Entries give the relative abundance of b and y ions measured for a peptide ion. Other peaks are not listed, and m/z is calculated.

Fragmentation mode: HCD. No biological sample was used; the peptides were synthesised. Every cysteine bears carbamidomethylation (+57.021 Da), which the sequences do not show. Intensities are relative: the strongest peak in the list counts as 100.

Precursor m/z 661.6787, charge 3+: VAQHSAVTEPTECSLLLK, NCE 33
147.113 26 y1
171.113 25 b2
260.197 26 y2
373.281 17 y3
397.711 10 b8^2
436.230 12 b4
482.263 5 y8^2
486.365 8 y4
523.262 29 b5
530.789 100 y9^2
573.397 15 y5
594.299 71 b6
595.310 15 y10^2
693.368 66 b7
733.428 47 y6
774.403 4 y14^2
794.416 21 b8
862.470 53 y7
923.458 42 b9
963.518 66 y8
1060.571 84 y9
1189.613 4 y10

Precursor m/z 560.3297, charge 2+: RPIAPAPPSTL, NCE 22
132.102 3 y1
233.150 18 y2
352.216 22 b7^2
367.245 5 b3
400.742 9 b8^2
417.234 7 y4
438.282 9 b4
444.259 7 b9^2
494.782 13 b10^2
514.287 70 y5
606.372 100 b6
682.377 6 y7
703.425 10 b7
753.414 3 y8
887.510 20 b9
988.557 6 b10

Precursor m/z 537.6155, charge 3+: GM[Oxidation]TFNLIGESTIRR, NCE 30
175.119 5 y1
205.064 13 b2
306.112 6 b3
316.696 4 y5^2
409.728 14 y7^2
466.270 18 y8^2
522.812 14 y9^2
579.833 42 y10^2
632.384 1 y5
653.367 47 y11^2
703.891 100 y12^2
818.448 3 y7
931.532 1 y8

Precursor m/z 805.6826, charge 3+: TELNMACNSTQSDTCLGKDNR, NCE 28
175.119 13 y1
231.098 100 b2
289.162 45 y2
344.182 16 b3
404.189 15 y3
458.225 13 b4
482.237 12 y8^2
583.267 7 y10^2
589.305 28 y5
697.820 17 y12^2
702.389 10 y6
741.336 27 y13^2
798.358 31 y14^2
862.420 13 y7
878.373 64 y15^2
913.891 94 y16^2
963.468 26 y8
979.412 42 y17^2
1036.433 45 y18^2
1078.495 8 y9
1092.975 39 y19^2
1165.527 27 y10
1293.585 13 y11
1394.633 15 y12